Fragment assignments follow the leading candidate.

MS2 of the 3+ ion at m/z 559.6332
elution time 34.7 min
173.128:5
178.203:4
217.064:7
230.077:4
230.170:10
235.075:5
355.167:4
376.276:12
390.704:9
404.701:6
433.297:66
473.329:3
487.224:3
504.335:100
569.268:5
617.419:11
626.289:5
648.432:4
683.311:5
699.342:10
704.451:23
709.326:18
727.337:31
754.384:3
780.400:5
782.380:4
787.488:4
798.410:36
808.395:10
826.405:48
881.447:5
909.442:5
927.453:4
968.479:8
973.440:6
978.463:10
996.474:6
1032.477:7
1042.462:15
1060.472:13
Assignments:
- 376.276: y1
- 433.297: y2
- 504.335: y3
- 617.419: y4
- 704.451: y5
- 569.268: b5
- 626.289: b6
- 727.337: b7
- 826.405: b8
- 973.440: b9
- 487.224: b9 2+
- 1060.472: b10
- 787.488: y6-CH4SO
- 709.326: b7-H2O
- 355.167: b7-H2O 2+
- 808.395: b8-H2O
- 404.701: b8-H2O 2+
- 909.442: b9-CH4SO
- 996.474: b10-CH4SO
- 1042.462: b10-H2O
- 699.342: a7
- 798.410: a8
- 1032.477: a10
- 217.064: int. M(+15.99)S-H2O
- 235.075: int. M(+15.99)S
- 230.170: whole tag
Putative peptide: RPGEEGTVM(+15.99)SLAGK(+229.16)
Probability: 99%
Lower-ranked matches: n/a
Modified residues: oxidation on M9 and a TMT 6/10/11-plex tag on K14 | Molecular formula: C67[13C]4H122N19[15N]O24S | Error: +0.7 ppm | Intensity explained: 87% | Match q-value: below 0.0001 | Protein: Mitochondrial import receptor subunit TOM40 homolog (Tomm40, Q9QYA2) | Organism: Mus musculus | Observed mass: 1675.878 Da | Order not shown by the fragments: R1-E5

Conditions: The material is from Mus musculus. Conditions of this sample: run type: fraction series; material: liver; genotype: Hlcs floxed; time: 24 h fasted; tmt mix: eGFP-injected control and iCre-injected Hlcs liver knockout; fraction: 12. The digestion used trypsin. The instrument in this experiment was Orbitrap Fusion Lumos; ions were fragmented by HCD.